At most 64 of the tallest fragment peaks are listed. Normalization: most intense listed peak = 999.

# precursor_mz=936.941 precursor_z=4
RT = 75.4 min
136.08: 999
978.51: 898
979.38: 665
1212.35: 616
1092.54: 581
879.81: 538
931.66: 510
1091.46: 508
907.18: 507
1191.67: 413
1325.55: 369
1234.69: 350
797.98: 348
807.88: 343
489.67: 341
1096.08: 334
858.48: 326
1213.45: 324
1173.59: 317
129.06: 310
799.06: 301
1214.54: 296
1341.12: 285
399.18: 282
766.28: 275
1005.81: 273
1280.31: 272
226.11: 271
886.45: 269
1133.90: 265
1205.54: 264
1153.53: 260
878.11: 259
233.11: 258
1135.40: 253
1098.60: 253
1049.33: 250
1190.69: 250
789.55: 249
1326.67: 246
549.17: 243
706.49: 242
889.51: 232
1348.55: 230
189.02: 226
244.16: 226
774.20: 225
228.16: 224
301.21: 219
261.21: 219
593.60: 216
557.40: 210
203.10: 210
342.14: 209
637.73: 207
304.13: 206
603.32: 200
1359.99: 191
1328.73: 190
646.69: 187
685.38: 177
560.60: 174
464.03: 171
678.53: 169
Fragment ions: {"129.06": "y1-H2O", "136.08": "imm. Y", "489.67": "y8²⁺", "549.17": "b5", "603.32": "y5", "766.28": "y6", "978.51": "y8", "979.38": "y8 iso1", "1049.33": "b9", "1091.46": "y9", "1190.69": "y10", "1191.67": "y31³⁺", "1212.35": "b10", "1213.45": "b10 iso1", "1325.55": "b11", "1326.67": "b11 iso1", "1348.55": "y24²⁺"}
Peptide candidates:
* ATNMMVTHYYLPADDSVNDDDSVVLPDYSQLKK [90%]
PTMs: none
Calculated mass: 3743.7335 Da
Matched intensity: 36%
Backbone bonds with an ion: 10 of 32
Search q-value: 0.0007
Order not shown by the fragments: A1-T2, N3-M5, V6-Y9, P12-V23, P26-D27, S29-K33

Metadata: Source organism: Xenopus laevis. The study asks why the histone variant H3.3, and in particular its serine 31, is required for Xenopus gastrulation. Biotinylated H3.3 N-terminal tail peptides (wild type, S31A, phospho-mimic S31D) were used as baits in pull-downs from interphase or mitotic Xenopus egg extracts to identify proteins attracted or repelled by the S31 change. Conditions of this sample: material: egg extract; extract: biotinylated H3.3 N-terminal tail peptide pull-down, streptavidin beads. Proteins were digested with trypsin. The peptide ions were fragmented by HCD; the mass spectrometer was Orbitrap Fusion. Fragment masses are of low resolution, good to about 0.5 m/z.